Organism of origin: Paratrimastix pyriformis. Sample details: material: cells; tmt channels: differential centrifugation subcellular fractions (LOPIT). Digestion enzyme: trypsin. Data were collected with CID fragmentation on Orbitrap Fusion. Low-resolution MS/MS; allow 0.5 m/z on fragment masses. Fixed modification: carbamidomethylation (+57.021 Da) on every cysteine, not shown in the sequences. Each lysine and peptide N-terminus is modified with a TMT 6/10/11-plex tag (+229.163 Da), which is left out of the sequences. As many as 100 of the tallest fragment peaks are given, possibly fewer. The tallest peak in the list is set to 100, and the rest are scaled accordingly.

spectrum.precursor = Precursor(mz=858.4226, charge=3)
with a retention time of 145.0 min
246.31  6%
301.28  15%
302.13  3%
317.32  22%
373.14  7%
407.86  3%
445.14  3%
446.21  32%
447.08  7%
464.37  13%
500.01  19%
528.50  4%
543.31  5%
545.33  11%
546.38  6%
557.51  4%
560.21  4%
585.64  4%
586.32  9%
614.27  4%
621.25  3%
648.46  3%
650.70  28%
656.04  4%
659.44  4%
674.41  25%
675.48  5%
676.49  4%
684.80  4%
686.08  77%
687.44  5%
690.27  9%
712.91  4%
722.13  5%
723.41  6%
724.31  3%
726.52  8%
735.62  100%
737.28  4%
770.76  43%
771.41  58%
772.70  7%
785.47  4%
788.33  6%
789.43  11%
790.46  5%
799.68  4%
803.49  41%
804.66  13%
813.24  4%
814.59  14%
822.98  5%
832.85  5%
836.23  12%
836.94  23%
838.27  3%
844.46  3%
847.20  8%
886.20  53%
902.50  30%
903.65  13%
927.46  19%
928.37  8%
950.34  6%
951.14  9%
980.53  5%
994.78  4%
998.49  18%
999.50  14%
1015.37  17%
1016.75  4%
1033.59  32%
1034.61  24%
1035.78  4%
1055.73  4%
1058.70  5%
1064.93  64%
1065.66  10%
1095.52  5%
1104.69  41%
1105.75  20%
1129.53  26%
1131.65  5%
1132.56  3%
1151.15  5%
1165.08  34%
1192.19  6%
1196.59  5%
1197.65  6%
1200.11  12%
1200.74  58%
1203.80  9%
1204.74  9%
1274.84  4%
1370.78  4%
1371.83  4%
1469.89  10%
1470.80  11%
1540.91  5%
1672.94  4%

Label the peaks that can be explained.
246.31  y2
317.32  y3
446.21  y4
545.33  y5
674.41  y6
803.49  y7
902.50  y8
1033.59  y9
1104.69  y10
1203.80  y11
1274.84  y12
301.28  b1
814.59  b7
927.46  b8
464.37  b8^2
998.49  b9
500.01  b9^2
650.70  b12^2
1370.78  b13
686.08  b13^2
1469.89  b14
735.62  b14^2
1540.91  b15
770.76  b15^2
836.23  b16^2
886.20  b17^2
1015.37  b19^2
1064.93  b20^2
1129.53  b21^2
1200.11  b23^2
785.47  y7-H2O
447.08  y4 iso1
675.48  y6 iso1
804.66  y7 iso1
903.65  y8 iso1
928.37  b8 iso1
999.50  b9 iso1
1034.61  y9 iso1
1105.75  y10 iso1
1470.80  b14 iso1

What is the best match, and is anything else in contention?
APGCAGALAGDEAVAMVEEVEAAR
Confidence: near certain, 99%

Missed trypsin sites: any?
None present.

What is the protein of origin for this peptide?
Ceramide synthase 6 (PAPYR_3848, A0ABQ8UNU2), residues 312 to 335.

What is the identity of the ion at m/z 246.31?
The ion y2 accounts for m/z 246.31: the last 2 residues (AR), charge 1+.

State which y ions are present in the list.
y2, y3, y4, y5, y6, y7, y8, y9, y10, y11 and y12.